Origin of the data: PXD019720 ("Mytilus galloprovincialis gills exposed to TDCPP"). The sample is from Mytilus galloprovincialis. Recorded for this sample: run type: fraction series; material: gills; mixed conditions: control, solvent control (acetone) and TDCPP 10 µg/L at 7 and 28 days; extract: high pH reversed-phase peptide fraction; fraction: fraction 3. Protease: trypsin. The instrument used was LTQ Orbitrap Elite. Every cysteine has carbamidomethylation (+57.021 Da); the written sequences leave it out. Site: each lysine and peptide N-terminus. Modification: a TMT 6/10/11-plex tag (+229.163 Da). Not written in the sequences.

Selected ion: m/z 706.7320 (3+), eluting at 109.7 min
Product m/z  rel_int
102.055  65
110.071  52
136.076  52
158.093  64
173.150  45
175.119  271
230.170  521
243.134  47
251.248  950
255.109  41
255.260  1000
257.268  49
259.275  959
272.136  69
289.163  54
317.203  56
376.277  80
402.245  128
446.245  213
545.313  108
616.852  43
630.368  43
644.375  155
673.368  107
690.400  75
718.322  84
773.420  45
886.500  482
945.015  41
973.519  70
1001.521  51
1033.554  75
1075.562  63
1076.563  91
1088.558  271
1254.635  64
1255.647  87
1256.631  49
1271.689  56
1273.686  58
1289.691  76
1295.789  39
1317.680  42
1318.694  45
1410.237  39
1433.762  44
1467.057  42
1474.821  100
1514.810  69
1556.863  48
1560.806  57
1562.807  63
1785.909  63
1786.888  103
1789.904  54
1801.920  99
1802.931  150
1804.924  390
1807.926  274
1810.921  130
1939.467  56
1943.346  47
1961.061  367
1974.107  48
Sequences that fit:
#1 SEVQKSDLELEINR [99%]
Monoisotopic mass: 2117.1734 Da | Precursor error: +0.4 ppm | Intensity explained: 31% | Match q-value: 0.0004 | Protein: Rootletin (MGAL_10B030738, A0A8B6DTX0) | Precursor neutral mass: 2117.174 Da
Marked peaks: 175.119 y1; 289.163 y2; 402.245 y3; 644.375 y5; 773.420 y6; 886.500 y7; 1001.521 y8; 1088.558 y9; 317.203 b1; 446.245 b2; 545.313 b3; 673.368 b4; 616.852 b7 2+; 1474.821 b9; 158.093 y1-NH3; 272.136 y2-NH3; 1556.863 y11-NH3; 102.055 immonium E; 230.170 cleaved tag